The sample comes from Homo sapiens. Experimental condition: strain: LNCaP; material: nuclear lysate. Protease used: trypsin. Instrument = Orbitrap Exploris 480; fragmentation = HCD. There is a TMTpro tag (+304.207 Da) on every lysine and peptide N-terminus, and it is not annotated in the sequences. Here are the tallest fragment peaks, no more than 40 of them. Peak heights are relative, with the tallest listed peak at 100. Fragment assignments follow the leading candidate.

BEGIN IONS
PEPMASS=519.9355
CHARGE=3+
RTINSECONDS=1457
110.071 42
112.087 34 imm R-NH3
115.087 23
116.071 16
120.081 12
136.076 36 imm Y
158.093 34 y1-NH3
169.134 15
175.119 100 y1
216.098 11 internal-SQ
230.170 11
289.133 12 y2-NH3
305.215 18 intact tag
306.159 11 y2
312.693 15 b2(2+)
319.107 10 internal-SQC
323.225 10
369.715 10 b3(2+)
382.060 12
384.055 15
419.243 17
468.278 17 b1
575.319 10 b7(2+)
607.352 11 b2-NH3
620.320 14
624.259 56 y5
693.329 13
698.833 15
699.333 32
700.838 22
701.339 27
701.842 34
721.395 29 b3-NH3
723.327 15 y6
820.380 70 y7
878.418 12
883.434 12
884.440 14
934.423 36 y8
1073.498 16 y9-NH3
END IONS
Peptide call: YRNPVSQCMR
Confidence: 99%
Runners-up: none
Modified residues: only the fixed ones
Calculated mass: 1556.7876 Da
Mass error: -1.9 ppm
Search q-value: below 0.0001
Taxon: Homo sapiens
Measured neutral mass: 1556.785 Da
Order taken from the database: S6-Q7